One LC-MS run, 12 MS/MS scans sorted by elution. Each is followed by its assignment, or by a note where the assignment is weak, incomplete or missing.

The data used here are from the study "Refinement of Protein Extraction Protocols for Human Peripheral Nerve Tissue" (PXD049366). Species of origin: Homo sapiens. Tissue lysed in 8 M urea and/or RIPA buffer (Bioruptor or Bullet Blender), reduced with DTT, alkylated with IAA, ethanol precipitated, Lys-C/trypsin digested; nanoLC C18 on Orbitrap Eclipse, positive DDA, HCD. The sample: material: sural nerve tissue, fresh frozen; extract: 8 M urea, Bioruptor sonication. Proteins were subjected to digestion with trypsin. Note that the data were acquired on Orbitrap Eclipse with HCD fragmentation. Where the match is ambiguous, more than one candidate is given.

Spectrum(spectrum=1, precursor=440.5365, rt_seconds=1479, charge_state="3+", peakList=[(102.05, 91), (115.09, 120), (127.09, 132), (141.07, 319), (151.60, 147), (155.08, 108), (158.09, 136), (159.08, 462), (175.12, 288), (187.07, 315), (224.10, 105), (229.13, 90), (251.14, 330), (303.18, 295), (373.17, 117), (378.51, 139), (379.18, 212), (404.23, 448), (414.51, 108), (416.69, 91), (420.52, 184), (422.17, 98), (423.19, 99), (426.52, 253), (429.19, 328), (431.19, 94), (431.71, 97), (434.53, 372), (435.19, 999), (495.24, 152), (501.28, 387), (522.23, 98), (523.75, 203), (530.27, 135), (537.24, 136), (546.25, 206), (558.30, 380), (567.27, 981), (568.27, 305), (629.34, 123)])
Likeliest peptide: unknown

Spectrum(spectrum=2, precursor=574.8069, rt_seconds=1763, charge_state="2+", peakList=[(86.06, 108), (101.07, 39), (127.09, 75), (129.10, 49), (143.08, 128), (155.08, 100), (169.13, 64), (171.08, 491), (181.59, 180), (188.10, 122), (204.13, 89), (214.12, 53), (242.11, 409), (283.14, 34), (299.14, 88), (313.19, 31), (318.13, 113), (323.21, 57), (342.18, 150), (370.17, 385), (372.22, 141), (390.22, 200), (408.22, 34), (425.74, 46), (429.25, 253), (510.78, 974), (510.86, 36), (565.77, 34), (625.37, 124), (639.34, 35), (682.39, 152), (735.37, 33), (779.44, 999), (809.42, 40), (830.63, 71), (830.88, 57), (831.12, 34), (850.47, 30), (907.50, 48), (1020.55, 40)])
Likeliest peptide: SGPAGPPGPQGVK 35%; alternatively SGPGAPPGPQGVK 5%
Fragment annotation (best match):
m/z 101.07: imm(Q)
m/z 129.10: y1-H2O
m/z 214.12: a3
m/z 242.11: b3
m/z 283.14: internal GPQ
m/z 342.18: a5
m/z 370.17: b5
m/z 390.22: y8++
m/z 682.39: y7
m/z 779.44: y8
m/z 907.50: y10

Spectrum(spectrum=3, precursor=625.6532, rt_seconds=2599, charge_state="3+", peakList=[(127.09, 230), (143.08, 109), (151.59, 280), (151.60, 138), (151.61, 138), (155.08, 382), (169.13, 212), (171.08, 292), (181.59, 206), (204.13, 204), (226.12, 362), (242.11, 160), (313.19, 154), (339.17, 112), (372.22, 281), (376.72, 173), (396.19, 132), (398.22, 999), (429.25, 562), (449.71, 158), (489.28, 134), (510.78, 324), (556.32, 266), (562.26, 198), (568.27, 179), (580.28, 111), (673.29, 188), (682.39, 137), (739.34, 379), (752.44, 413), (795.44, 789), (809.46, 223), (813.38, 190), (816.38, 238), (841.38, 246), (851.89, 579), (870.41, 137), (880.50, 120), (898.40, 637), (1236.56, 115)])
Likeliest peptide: GDRGETGPAGPAGPVGPVGAR 90%
Fragment annotation:
m/z 226.12: internal GPA
m/z 376.72: y8++
m/z 449.71: b10++
m/z 489.28: y11++
m/z 556.32: y6
m/z 562.26: b13++
m/z 673.29: b7
m/z 752.44: y8
m/z 809.46: y9
m/z 813.38: a9
m/z 841.38: b9
m/z 870.41: a10
m/z 880.50: y10
m/z 898.40: b10

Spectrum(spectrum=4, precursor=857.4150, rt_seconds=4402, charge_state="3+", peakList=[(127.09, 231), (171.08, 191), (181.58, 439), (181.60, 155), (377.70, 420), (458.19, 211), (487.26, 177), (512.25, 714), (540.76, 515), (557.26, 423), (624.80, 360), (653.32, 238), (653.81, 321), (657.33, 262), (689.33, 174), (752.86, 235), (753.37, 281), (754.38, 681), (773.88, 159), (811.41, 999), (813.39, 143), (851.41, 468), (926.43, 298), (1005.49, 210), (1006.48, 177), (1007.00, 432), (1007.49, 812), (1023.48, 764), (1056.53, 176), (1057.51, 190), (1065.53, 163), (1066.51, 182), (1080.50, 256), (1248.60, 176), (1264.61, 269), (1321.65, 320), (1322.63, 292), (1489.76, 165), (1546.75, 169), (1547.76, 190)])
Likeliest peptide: CLAMDVQAFERLLGPCMEIM(ox)KR 20%; alternatively CLAMDVQAFERLLGPCM(ox)EIMKR 5%
Fragment annotation (best match):
m/z 512.25: y8++
m/z 540.76: y9++
m/z 689.33: b12++
m/z 851.41: p-H2O+++
m/z 926.43: y7
m/z 1005.49: y8-H2O
m/z 1023.48: y8
m/z 1080.50: y9
m/z 1547.76: b14

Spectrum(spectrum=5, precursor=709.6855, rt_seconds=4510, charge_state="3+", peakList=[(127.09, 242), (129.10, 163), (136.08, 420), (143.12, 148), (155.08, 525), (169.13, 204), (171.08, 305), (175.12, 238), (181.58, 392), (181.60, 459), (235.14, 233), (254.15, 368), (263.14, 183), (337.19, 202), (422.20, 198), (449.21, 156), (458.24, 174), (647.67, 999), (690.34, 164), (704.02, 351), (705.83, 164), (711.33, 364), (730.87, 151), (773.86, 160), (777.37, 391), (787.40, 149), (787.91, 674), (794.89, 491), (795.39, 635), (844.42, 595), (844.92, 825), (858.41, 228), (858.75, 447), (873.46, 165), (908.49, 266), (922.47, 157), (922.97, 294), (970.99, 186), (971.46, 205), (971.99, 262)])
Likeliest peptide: GEPGVVGAVGTAGPSGPSGLPGER with a sodium ion in place of a proton (+21.982 Da); the site is not settled 40%
Fragment annotation:
m/z 175.12: y1
m/z 422.20: b5-H2O
m/z 647.67: y22+++
m/z 704.02: p-NH3+++
m/z 730.87: y16++
m/z 794.89: y18++
m/z 795.39: y18++ M+1
m/z 844.42: y19++
m/z 844.92: y19++ M+1
m/z 922.47: y21++
m/z 922.97: y21++ M+1
m/z 970.99: y22++

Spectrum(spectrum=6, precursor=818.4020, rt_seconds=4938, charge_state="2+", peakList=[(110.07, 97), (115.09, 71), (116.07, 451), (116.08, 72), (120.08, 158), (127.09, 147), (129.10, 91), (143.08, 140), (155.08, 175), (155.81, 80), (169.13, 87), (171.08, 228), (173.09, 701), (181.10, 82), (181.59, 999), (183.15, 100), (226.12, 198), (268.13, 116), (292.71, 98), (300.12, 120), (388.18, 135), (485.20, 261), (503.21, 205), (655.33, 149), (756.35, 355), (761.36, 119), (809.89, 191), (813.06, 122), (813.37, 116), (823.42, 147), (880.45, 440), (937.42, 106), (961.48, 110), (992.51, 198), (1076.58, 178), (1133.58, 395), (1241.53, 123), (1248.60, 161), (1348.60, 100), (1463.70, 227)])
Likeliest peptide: GSDGSVGPVGPAGPIGSAGP 90%
Fragment annotation:
m/z 116.07: y1
m/z 155.08: y2-H2O
m/z 173.09: y2
m/z 226.12: y3-H2O
m/z 388.18: y5
m/z 485.20: b6-H2O
m/z 503.21: b6
m/z 655.33: y8
m/z 756.35: b9
m/z 809.89: p-NH3++
m/z 813.37: b10
m/z 823.42: y10
m/z 880.45: y11
m/z 1076.58: y13
m/z 1133.58: y14
m/z 1248.60: b15
m/z 1463.70: b18

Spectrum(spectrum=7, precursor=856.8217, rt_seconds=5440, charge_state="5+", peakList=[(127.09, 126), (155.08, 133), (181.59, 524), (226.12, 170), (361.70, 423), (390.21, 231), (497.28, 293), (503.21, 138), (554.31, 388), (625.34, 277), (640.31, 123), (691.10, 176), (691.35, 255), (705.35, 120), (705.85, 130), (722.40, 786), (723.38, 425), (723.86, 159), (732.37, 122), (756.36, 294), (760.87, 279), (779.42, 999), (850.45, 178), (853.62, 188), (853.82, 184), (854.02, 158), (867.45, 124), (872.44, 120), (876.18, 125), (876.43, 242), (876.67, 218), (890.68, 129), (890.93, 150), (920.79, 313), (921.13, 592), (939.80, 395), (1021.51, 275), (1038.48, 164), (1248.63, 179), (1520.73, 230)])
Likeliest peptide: unassigned

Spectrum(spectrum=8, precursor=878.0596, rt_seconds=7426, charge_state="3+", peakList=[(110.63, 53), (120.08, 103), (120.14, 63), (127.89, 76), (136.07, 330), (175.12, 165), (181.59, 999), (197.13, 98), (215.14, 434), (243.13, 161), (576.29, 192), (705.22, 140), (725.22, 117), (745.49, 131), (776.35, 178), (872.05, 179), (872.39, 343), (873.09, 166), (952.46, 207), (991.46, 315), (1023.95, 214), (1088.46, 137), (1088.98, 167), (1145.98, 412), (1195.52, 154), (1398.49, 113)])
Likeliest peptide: ELVDEEADEAYELLSQAESWQR plus a sodium ion in place of a proton (+21.982 Da), site not determined 40%
Fragment annotation:
m/z 136.07: imm(Y)
m/z 175.12: y1
m/z 215.14: a2
m/z 243.13: b2
m/z 576.29: y4
m/z 776.35: y6
m/z 872.05: p-H2O+++
m/z 872.39: p-NH3+++
m/z 991.46: y8
m/z 1023.95: y17++
m/z 1088.46: y18++
m/z 1145.98: y19++
m/z 1195.52: y20++

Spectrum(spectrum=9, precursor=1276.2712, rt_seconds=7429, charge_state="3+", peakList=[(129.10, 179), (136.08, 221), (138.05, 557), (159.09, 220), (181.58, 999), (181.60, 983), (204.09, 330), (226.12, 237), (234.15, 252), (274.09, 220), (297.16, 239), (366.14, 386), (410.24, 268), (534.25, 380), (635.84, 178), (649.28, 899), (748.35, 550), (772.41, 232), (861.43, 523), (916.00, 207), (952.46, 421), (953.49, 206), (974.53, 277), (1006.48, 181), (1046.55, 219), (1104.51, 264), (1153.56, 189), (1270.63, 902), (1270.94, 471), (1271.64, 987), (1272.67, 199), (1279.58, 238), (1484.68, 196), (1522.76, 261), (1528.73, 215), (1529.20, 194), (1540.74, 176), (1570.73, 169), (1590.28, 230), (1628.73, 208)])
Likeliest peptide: LSWSVAQGPFDSFVVQYEDTN(deam)GQPQALLVDGDQSK 55%; alternatively LSWSVAQGPFDSFVVQYEDTNGQPQ(deam)ALLVDGDQSK 25%
Fragment annotation (best match):
m/z 129.10: y1-H2O
m/z 136.08: imm(Y)
m/z 159.09: imm(W)
m/z 234.15: y2
m/z 297.16: internal PQA
m/z 534.25: y5
m/z 635.84: y12++
m/z 649.28: y6
m/z 748.35: y7
m/z 772.41: b7
m/z 861.43: y8
m/z 974.53: y9
m/z 1153.56: y21++

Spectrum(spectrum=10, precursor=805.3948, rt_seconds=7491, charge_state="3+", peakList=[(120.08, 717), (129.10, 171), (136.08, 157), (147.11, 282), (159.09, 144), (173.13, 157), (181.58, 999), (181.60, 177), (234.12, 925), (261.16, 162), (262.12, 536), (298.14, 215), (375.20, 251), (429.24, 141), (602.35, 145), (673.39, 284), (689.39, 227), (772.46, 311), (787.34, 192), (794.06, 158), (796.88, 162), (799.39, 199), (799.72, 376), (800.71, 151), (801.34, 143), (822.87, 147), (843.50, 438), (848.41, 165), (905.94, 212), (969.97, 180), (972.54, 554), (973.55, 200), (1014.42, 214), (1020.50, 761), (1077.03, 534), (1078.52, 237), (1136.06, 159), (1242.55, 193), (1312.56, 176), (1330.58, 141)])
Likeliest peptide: NFLTQDSADLDSIEAVANEVLK and a sodium ion in place of a proton (+21.982 Da), position not fixed by the fragments 90%
Fragment annotation:
m/z 120.08: imm(F)
m/z 129.10: y1-H2O
m/z 147.11: y1
m/z 234.12: a2
m/z 261.16: internal FL
m/z 262.12: b2
m/z 375.20: b3
m/z 429.24: internal LDSI
m/z 602.35: y5
m/z 673.39: y6
m/z 772.46: y7
m/z 799.39: p-H2O+++
m/z 799.72: p-NH3+++
m/z 843.50: y8
m/z 905.94: y17++
m/z 969.97: y18++
m/z 972.54: y9
m/z 1014.42: b9
m/z 1020.50: y19++
m/z 1077.03: y20++

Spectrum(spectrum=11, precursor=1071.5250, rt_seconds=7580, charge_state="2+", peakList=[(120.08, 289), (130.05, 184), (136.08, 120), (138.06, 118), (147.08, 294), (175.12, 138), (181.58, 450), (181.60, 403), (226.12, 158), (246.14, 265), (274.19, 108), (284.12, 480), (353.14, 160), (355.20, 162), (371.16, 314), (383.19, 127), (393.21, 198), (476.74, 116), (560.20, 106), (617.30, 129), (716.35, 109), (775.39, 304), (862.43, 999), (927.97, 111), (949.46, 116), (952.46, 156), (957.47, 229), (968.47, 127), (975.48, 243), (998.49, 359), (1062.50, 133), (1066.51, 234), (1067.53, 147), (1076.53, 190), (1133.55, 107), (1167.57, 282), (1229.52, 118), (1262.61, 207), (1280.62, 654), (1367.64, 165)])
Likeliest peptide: ESATITC(cam)LVTGFSPADVFVQ 90%
Fragment annotation:
m/z 120.08: imm(F)
m/z 130.05: y1-NH3
m/z 147.08: y1
m/z 246.14: y2
m/z 284.12: internal PAD
m/z 371.16: b4-H2O
m/z 383.19: internal PADV
m/z 393.21: y3
m/z 775.39: y7
m/z 862.43: y8
m/z 957.47: b9-H2O
m/z 975.48: b9
m/z 1062.50: p-H2O++
m/z 1066.51: y10
m/z 1076.53: b10
m/z 1133.55: b11
m/z 1167.57: y11
m/z 1262.61: b12-H2O
m/z 1280.62: b12
m/z 1367.64: b13

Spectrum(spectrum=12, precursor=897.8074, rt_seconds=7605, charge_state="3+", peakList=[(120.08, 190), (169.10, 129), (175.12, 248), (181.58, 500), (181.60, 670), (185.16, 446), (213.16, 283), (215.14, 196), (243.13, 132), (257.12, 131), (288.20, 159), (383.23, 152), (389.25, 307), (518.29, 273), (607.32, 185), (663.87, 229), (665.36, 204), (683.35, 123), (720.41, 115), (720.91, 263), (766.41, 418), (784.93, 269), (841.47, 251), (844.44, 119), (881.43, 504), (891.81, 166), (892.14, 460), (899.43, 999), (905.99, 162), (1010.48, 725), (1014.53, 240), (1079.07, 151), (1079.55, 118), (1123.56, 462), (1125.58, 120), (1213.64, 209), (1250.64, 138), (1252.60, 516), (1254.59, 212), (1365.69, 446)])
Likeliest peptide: VISTITNN(deam)IQQIIEIEDTFETLR 50%; alternatively VISTITN(deam)NIQQIIEIEDTFETLR 45%
Fragment annotation (best match):
m/z 120.08: imm(F)
m/z 175.12: y1
m/z 185.16: a2
m/z 213.16: b2
m/z 215.14: internal TI
m/z 243.13: internal IE
m/z 257.12: internal QQ
m/z 288.20: y2
m/z 383.23: b4-H2O
m/z 389.25: y3
m/z 518.29: y4
m/z 665.36: y5
m/z 683.35: y11++
m/z 766.41: y6
m/z 844.44: b8
m/z 881.43: y7
m/z 891.81: p-H2O+++
m/z 892.14: p-NH3+++
m/z 1010.48: y8
m/z 1123.56: y9
m/z 1213.64: b11
m/z 1252.60: y10
m/z 1365.69: y11